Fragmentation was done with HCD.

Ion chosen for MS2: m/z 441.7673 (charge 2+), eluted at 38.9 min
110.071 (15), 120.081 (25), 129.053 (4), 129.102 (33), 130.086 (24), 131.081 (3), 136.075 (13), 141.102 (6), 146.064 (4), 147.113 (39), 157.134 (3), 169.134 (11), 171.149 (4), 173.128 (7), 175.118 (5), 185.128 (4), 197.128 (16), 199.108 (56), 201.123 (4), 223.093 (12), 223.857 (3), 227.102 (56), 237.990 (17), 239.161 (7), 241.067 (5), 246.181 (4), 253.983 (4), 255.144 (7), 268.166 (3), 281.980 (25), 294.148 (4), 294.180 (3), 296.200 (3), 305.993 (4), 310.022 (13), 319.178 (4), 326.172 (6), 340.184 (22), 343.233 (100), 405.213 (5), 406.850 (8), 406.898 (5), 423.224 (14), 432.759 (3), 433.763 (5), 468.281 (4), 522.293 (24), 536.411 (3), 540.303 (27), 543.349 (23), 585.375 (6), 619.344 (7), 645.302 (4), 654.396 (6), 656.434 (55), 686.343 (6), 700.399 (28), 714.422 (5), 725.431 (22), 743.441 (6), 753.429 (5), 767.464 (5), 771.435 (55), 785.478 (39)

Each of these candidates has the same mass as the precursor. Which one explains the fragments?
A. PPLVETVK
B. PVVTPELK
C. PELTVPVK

C: PELTVPVK. Matches among the b and y ions: 3 for A, 4 for B and 9 for C.

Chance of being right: 99%
Fragment assignments:
ion	m/z
y1	147.11
y2	246.18
y3	343.23
y5	543.35
y6	656.43
y7	785.48
b2	227.10
b3	340.18
b5	540.30
y1-H2O	129.10
y1-NH3	130.09
y7-H2O	767.46
b4-H2O	423.22
b5-H2O	522.29
b6-H2O	619.34
a2	199.11
parent-H2O++	432.76
int(VP-CO)	169.13
int(TV-CO)	173.13
int(VP)	197.13
int(TV)	201.12